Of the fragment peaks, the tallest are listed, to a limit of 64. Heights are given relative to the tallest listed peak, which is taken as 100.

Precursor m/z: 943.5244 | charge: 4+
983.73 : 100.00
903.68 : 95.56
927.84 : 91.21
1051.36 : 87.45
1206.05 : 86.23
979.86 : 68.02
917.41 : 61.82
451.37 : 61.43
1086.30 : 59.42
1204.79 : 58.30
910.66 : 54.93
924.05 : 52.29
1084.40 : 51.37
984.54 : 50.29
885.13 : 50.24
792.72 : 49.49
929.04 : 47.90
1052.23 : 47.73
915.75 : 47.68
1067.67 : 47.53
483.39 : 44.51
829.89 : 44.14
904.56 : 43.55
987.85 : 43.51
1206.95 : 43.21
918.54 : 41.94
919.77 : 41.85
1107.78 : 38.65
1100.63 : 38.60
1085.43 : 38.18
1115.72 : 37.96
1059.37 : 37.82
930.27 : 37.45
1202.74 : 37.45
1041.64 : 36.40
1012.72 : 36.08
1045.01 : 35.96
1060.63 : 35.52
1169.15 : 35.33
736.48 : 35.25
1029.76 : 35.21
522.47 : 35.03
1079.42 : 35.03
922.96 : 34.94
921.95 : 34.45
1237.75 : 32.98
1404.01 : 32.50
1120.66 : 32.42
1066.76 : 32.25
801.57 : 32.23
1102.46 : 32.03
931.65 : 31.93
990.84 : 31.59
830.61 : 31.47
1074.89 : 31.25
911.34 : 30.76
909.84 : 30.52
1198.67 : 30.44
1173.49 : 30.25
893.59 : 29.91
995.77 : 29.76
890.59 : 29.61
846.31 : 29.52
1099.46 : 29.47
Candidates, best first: {"[TMTpro]-K[TMTpro]LDSLTTSFGFPVGAATLVDEVGVDVAK[TMTpro] plus a sodium ion in place of a proton (+21.982 Da), site not determined": "40%"}
Interpreted peaks: 451.37 [y1], 483.39 [b3^2], 522.47 [y2], 736.48 [y4], 801.57 [b9^2], 903.68 [b11^2], 983.73 [y17^2], 1120.66 [y8], 1202.74 [y21^2], 1404.01 [y25^2]

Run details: The sample derives from Homo sapiens. HEK293T cells were subjected to Torin1 treatment or withdrawal of single amino acids, and newly synthesized proteins were labelled with azidohomoalanine, enriched on streptavidin and quantified by TMTpro 16plex. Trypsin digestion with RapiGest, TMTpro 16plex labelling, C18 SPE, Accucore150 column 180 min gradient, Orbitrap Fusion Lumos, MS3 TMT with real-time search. Recorded for this sample: strain: HEK293T; material: cultured cells; extract: AHA-labelled newly synthesized proteins, streptavidin enrichment. Enzymatic digestion was performed using trypsin. Fragmentation: CID; instrument: Orbitrap Fusion Lumos. MS2 resolution: low (0.5 m/z tolerance).